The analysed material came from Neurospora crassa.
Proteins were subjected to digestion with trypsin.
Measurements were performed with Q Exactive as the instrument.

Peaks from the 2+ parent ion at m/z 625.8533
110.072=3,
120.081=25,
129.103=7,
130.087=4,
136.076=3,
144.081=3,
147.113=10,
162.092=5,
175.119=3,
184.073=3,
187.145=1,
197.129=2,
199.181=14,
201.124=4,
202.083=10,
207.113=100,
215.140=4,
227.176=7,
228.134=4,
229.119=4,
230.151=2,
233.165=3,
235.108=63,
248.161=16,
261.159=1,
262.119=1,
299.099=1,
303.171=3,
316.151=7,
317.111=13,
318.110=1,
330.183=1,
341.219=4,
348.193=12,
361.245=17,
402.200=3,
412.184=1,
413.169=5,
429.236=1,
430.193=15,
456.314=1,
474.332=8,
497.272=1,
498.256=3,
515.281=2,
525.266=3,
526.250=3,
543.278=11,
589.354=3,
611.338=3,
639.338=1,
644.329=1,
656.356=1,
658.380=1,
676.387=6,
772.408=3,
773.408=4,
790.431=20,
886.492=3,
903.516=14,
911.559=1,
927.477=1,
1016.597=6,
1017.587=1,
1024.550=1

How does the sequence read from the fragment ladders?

From precursor m/z 625.8533 and charge 2+, the neutral mass comes to 1249.692 Da.

y ladder, read from the C-terminal end, beginning with water plus a proton (19.018):
y1 147.113: +128.095 = K
y2 248.161: +101.048 = T
y3 361.245: +113.084 = L/I
y4 474.332: +113.087 = L/I
y5 589.354: +115.022 = D
y6 676.387: +87.033 = S
y7 790.431: +114.044 = N
y8 903.516: +113.085 = L/I
y9 1016.597: +113.081 = L/I
Gap between the last y ion and the whole peptide (MH+): 234.10 = possibly A + Y, or F + S, or H + P (order not shown)

b series, reading in from the N-terminus, initial value a proton (1.007):
b2 235.108: +234.101 = possibly A + Y, or F + S, or H + P (order not shown)
b3 348.193: +113.085 = L/I

Partial sequence: <gap 234.101>LLNSDLLTK. Leu and Ile weigh the same, so both are written L.

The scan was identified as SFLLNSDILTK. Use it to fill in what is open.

234.101 = SF (calculated 234.100)
The peptide's calculated mass is 1249.692 Da.

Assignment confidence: very high, 99%
Peak assignments: 120.081 imm(F) | 129.103 y1-H2O | 130.087 y1-NH3 | 147.113 y1 | 184.073 int(NS-H2O) | 187.145 int(LT-CO) | 197.129 int(LT-H2O) | 199.181 int(LL-CO) | 201.124 int(DI-CO) | 202.083 int(NS) | 207.113 a2 | 215.140 int(LT) | 227.176 int(LL) | 228.134 int(LN) | 229.119 int(DI) | 230.151 y2-H2O | 233.165 int(FL-CO) | 235.108 b2 | 248.161 y2 | 261.159 int(FL) | 299.099 int(NSD-H2O) | 316.151 int(SDI) | 317.111 int(NSD) | 330.183 b3-H2O | 341.219 int(LLN) | 348.193 b3 | 361.245 y3 | 429.236 int(SDIL) | 430.193 int(LNSD) | 456.314 y4-H2O | 474.332 y4 | 589.354 y5 | 658.380 y6-H2O | 676.387 y6 | 773.408 y7-NH3 | 790.431 y7 | 886.492 y8-NH3 | 903.516 y8 | 1016.597 y9